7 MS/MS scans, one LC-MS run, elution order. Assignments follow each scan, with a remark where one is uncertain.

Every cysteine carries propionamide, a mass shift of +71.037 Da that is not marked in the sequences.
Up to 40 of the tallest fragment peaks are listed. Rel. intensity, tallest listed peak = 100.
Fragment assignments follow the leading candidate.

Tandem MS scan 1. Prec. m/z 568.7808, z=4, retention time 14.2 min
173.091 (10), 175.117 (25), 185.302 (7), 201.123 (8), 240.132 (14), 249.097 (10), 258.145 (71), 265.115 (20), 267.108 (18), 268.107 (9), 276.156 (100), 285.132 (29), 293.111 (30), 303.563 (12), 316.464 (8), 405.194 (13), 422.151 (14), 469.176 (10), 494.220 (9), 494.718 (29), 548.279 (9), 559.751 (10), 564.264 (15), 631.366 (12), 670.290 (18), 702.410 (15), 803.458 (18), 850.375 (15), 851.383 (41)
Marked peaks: 173.091 = int. TA, 249.097 = b2-H2O+, 258.145 = y2-H2O+, 267.108 = b2+, 276.156 = y2+, 548.279 = b5-NH3+, 564.264 = precursor-NH3++++, 631.366 = y5+, 670.290 = b12++, 702.410 = y6+, 803.458 = y7+
Suggested sequence: HEVAKPEM[Oxidation]SENAETANKIEK as its M+1 isotope
Conf.: 90%

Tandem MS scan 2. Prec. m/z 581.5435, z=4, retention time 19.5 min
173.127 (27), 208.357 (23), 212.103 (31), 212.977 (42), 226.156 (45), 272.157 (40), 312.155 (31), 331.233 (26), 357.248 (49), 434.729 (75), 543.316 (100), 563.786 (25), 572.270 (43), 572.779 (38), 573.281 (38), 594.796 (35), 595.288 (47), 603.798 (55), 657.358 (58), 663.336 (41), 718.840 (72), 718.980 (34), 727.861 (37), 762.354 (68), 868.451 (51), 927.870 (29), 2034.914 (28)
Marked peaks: 212.103 = int. PN, 226.156 = b2+, 272.157 = y5++, 331.233 = y3+, 434.729 = y8++, 543.316 = y5+, 594.796 = b12-H2O++, 595.288 = b12-NH3++, 603.798 = b12++, 657.358 = y6+, 718.840 = b14-H2O++, 727.861 = b14++, 868.451 = y8+
Suggested sequence: KPHTVSTSHSGSFTPNNPDLAK as its M+1 isotope
Conf.: 90%

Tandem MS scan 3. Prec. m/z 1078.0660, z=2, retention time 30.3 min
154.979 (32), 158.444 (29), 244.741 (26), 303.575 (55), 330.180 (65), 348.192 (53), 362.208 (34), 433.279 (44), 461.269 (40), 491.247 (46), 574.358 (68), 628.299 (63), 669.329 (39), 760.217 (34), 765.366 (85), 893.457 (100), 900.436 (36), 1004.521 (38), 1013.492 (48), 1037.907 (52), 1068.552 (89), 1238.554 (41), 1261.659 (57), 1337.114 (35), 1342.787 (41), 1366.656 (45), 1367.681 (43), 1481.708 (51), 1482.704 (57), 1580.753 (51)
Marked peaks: 330.180 = b3-H2O+, 348.192 = b3+, 362.208 = int. TFL, 433.279 = a4+, 461.269 = b4+, 491.247 = y4+, 574.358 = b5+, 628.299 = y5+, 765.366 = y6+, 893.457 = y7+, 1004.521 = b17++, 1068.552 = precursor-H2O++, 1238.554 = y10+, 1261.659 = b11+, 1366.656 = y11+, 1481.708 = y12+, 1482.704 = y12+ isotope, 1580.753 = y13+
Suggested sequence: VTFLLVDKETDKHHSEQK as its M+1 isotope
Conf.: 99%

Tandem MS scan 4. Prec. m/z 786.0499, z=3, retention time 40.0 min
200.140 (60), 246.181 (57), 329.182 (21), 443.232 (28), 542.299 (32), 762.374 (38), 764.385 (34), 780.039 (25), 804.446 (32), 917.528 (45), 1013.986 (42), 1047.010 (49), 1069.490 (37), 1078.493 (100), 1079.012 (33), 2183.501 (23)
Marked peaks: 200.140 = b2+, 246.181 = y2+, 329.182 = b3+, 764.385 = precursor-CH4SO+++, 780.039 = precursor-NH3+++, 804.446 = y7+, 917.528 = y8+, 1013.986 = y17++
Suggested sequence: AKESWEM[Oxidation]SSEEKLEQSTIVK as its M+1 isotope
Conf.: 75%
Runners-up: AKESW[Oxidation]EMSSEEKLEQSTIVK as its M+1 isotope [15%]
The peaks do not settle the modification site.

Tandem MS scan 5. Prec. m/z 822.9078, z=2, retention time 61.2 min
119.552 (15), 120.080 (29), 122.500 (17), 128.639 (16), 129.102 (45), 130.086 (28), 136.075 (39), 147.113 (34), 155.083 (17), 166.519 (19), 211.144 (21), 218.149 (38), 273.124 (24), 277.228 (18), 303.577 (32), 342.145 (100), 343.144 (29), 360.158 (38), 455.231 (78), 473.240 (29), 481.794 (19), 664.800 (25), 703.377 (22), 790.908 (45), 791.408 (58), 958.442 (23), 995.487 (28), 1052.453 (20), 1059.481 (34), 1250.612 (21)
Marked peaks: 120.080 = immonium F, 129.102 = y1-H2O+, 130.086 = y1-NH3+, 147.113 = y1+, 218.149 = y2+, 273.124 = b2+, 342.145 = b3-H2O+, 360.158 = b3+, 455.231 = b4-H2O+, 473.240 = b4+, 664.800 = b11++, 790.908 = precursor-CH4SO++, 791.408 = precursor-CH4SO++ isotope, 958.442 = y8+, 995.487 = y9-CH4SO+, 1059.481 = y9+
Suggested sequence: [Formyl]-FPSLLTHNENM[Oxidation]VAK
Conf.: 90%

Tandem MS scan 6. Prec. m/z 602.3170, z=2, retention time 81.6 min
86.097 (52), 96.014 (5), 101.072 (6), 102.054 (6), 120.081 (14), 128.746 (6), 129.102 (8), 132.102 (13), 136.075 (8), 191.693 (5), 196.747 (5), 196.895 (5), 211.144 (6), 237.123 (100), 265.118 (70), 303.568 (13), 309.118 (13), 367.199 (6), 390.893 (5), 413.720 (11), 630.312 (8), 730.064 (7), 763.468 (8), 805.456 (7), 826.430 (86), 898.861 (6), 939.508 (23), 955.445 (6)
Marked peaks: 86.097 = immonium L/I, 120.081 = immonium F, 132.102 = y1+, 136.075 = immonium Y, 211.144 = int. LP, 237.123 = a2+, 265.118 = b2+, 630.312 = y5+, 826.430 = y7+, 939.508 = y8+, 955.445 = b8-H2O+
Suggested sequence: TYLPVFETVI with a sodium ion in place of a proton (+21.982 Da); the site is not settled
Conf.: 40%

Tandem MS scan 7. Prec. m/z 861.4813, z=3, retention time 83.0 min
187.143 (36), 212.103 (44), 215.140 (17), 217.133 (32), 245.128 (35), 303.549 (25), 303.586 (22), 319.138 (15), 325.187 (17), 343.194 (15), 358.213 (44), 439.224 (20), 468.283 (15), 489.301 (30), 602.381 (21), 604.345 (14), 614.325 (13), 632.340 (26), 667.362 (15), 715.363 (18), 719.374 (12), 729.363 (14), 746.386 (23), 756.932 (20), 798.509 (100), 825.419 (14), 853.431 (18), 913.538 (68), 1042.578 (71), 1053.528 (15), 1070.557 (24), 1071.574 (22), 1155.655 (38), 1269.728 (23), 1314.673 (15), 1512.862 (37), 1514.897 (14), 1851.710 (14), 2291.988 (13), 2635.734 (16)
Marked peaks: 187.143 = a2+, 212.103 = int. NP, 215.140 = b2+, 217.133 = int. PF-CO, 245.128 = int. PF, 319.138 = int. QW[Trp->Kynurenin], 325.187 = b3-H2O+, 343.194 = b3+, 358.213 = int. LPF, 468.283 = int. PVLSA, 489.301 = y5+, 602.381 = y6+, 604.345 = a5+, 614.325 = b5-H2O+, 632.340 = b5+, 715.363 = int. PFLLED, 729.363 = b6-NH3+, 746.386 = b6+, 756.932 = y14++, 798.509 = y8+, 825.419 = b7-H2O+, 913.538 = y9+, 1042.578 = y10+, 1053.528 = b9-NH3+, 1070.557 = b9+, 1155.655 = y11+, 1314.673 = b11+, 1512.862 = y14+
Suggested sequence: TLQW[Trp->Kynurenin]VNPNLPFLLEDPVLSAIAK
Conf.: 90%

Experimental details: The sample material stems from Bos taurus. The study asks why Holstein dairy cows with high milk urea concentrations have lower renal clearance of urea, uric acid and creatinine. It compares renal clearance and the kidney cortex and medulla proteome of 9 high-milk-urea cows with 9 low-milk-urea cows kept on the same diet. Conditions of this sample: strain: German Holstein; material: kidney cortex and medulla; medium: total mixed ration, 15% crude protein. The proteins had been digested by trypsin. Acquired on Q Exactive HF.